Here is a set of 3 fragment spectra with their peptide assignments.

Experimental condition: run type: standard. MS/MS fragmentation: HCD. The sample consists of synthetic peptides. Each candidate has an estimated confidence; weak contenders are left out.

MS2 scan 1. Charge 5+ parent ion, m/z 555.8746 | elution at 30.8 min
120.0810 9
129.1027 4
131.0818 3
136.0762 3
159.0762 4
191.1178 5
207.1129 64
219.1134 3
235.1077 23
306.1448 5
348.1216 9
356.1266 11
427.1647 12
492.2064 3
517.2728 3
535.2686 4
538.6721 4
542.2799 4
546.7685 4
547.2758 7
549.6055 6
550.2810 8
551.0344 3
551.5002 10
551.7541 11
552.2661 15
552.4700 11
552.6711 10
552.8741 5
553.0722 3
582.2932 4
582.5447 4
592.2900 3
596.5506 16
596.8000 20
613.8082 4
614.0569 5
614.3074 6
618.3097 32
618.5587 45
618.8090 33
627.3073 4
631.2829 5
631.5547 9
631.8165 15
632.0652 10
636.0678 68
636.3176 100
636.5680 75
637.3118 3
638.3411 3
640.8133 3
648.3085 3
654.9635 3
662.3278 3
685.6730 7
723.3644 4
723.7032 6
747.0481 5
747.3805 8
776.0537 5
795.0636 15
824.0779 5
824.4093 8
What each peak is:
m/z 685.6730: y16^3
m/z 723.3644: y17^3 +L
m/z 747.0481: y18^3 +A
m/z 776.0537: y19^3 +S
m/z 795.0636: y20^3 +G
m/z 824.0779: y21^3 +S
m/z 235.1077: b2 +SF
m/z 306.1448: b3 +A
m/z 550.2810: b11^2
m/z 614.3074: b12^2 +Q
m/z 129.1027: y1-H2O
m/z 631.2829: y10-H2O^2
m/z 207.1129: a2
m/z 552.2661: parent-H2O^5
m/z 552.4700: parent-NH3^5
m/z 120.0810: imm F
m/z 136.0762: imm Y
m/z 552.6711: parent-NH3^5 13C
m/z 552.8741: parent-NH3^5 13C2
m/z 553.0722: parent-NH3^5 13C3
m/z 723.7032: y17^3 13C
m/z 747.3805: y18^3 13C
m/z 824.4093: y21^3 13C
Rank 1: SFASGSALLQHQRIHTGEKPYC[+57.0215]C[+57.0215]K (highly likely)

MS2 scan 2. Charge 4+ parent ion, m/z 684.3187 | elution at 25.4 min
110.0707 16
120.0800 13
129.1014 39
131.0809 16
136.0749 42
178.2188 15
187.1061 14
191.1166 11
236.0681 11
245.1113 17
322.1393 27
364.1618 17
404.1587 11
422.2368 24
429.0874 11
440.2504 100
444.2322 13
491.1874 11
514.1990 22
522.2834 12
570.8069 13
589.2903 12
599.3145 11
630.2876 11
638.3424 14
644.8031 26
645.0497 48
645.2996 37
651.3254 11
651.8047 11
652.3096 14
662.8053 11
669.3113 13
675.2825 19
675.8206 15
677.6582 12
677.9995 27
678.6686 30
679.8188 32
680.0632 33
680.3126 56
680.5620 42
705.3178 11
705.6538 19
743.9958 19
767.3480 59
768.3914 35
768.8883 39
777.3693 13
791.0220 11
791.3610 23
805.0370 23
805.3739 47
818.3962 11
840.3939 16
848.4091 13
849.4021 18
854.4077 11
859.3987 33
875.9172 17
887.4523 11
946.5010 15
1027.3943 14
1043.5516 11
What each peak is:
m/z 364.1618: y3 +C[+57.0215]GK
m/z 1027.3943: y9
m/z 514.1990: y9^2
m/z 705.3178: y18^3
m/z 767.3480: y20^3 +AD
m/z 805.0370: y21^3 +L
m/z 859.3987: y22^3 +Y
m/z 322.1393: b3 +SAY
m/z 651.3254: b17^3
m/z 791.0220: b21^3
m/z 129.1014: y1-H2O
m/z 187.1061: y2-NH3
m/z 131.0809: a2
m/z 679.8188: parent-H2O^4
m/z 680.0632: parent-NH3^4
m/z 110.0707: imm H
m/z 120.0800: imm F
m/z 136.0749: imm Y
m/z 680.3126: parent-NH3^4 13C
m/z 680.5620: parent-NH3^4 13C2
m/z 705.6538: y18^3 13C
m/z 791.3610: b21^3 13C
m/z 805.3739: y21^3 13C
Rank 1: SAYLADHQRIHTGEKPFGC[+57.0215]SDC[+57.0215]GK (highly likely)

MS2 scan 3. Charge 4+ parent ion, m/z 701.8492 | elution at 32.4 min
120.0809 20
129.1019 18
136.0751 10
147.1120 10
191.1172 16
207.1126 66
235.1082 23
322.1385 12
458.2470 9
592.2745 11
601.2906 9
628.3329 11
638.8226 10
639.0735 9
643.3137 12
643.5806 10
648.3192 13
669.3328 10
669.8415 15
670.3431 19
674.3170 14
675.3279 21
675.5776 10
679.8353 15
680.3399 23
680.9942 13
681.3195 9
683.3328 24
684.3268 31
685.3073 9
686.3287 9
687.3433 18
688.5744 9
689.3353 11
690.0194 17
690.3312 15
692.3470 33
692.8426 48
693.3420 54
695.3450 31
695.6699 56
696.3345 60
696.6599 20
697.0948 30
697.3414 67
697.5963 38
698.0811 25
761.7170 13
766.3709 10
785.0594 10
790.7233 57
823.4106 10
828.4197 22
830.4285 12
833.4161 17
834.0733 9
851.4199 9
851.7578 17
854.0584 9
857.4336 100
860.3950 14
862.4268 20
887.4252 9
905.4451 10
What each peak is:
m/z 147.1120: y1 +K
m/z 681.3195: y11^2
m/z 823.4106: y13^2 +QR
m/z 690.0194: y17^3
m/z 761.7170: y19^3 +SQ
m/z 790.7233: y20^3 +S
m/z 828.4197: y21^3 +I
m/z 857.4336: y22^3 +S
m/z 235.1082: b2 +SF
m/z 322.1385: b3 +S
m/z 833.4161: b22^3
m/z 129.1019: y1-H2O
m/z 207.1126: a2
m/z 697.3414: parent-H2O^4
m/z 697.5963: parent-NH3^4
m/z 120.0809: imm F
m/z 136.0751: imm Y
Rank 1: SFSISSQLATHQRIHTGEKPYEC[+57.0215]K (highly likely)